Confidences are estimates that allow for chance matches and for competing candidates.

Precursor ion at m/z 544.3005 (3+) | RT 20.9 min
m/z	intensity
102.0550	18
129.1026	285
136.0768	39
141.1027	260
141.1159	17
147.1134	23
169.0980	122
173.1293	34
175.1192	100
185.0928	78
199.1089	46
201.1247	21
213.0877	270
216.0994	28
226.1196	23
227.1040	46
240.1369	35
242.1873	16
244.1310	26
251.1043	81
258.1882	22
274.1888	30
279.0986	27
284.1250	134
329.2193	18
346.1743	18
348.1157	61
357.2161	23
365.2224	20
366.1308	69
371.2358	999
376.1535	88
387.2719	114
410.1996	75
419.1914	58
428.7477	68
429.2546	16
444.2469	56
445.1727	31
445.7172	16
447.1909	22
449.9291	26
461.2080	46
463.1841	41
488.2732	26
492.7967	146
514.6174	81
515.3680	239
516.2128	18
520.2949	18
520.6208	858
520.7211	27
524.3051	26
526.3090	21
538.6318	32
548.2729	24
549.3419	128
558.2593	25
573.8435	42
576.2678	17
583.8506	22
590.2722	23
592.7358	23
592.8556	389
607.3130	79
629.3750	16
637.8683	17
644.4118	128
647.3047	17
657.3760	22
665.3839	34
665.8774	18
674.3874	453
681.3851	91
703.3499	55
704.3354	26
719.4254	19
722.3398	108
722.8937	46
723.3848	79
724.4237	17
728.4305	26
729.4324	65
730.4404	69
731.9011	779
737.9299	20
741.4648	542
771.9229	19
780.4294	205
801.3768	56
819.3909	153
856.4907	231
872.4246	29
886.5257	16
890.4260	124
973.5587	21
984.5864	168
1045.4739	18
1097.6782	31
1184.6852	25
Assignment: APDYSIKDPEKLVR, 99%
Molecular formula: C73H119N19O23
Monoisotopic mass: 1629.8726 Da
Error: +4.3 ppm
Bond coverage: 13 of 13
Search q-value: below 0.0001
From protein: Carbon monoxide dehydrogenase (SAMN02745219_00981, A0A1M6DNC7)
Neutral mass: 1629.880 Da
Order not shown by the fragments: none
Fragment matches: 175.1192 y1; 274.1888 y2; 387.2719 y3; 515.3680 y4; 258.1882 y4^2; 644.4118 y5; 741.4648 y6; 371.2358 y6^2; 856.4907 y7; 428.7477 y7^2; 984.5864 y8; 492.7967 y8^2; 1097.6782 y9; 549.3419 y9^2; 592.8556 y10^2; 674.3874 y11^2; 449.9291 y11^3; 731.9011 y12^2; 488.2732 y12^3; 780.4294 y13^2; 520.6208 y13^3; 169.0980 b2; 284.1250 b3; 447.1909 b4; 647.3047 b6; 890.4260 b8; 445.7172 b8^2; 583.8506 y10-H2O^2; 665.3839 y11-H2O^2; 665.8774 y11-NH3^2; 722.8937 y12-H2O^2; 723.3848 y12-NH3^2; 516.2128 b5-H2O; 872.4246 b8-H2O; 141.1027 a2; 419.1914 a4; 173.1293 int SI-CO; 185.0928 int PD-CO; 199.1089 int PE-CO; 201.1247 int SI; 213.0877 int PD; 227.1040 int PE; 242.1873 int IK; 244.1310 int KD; 251.1043 int YS; 279.0986 int DY; 329.2193 int SIK; 357.2161 int IKD; 366.1308 int DYS; 376.1535 int PDY; 444.2469 int SIKD; 463.1841 int PDYS; 576.2678 int PDYSI; 102.0550 imm(E); 136.0768 imm(Y)

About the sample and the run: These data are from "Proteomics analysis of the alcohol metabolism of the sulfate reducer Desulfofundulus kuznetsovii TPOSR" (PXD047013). Sample from Desulfofundulus sp. TPOSR. Conditions of this sample: strain: TPOSR (DSM 110707); genome: GCF_011393055.1; material: cells; treatment: lactate (20 mM) as electron donor; time: mid-exponential phase. The peptides come from proteins digested with trypsin. Acquisition details: instrument Orbitrap Exploris 480, fragmentation HCD.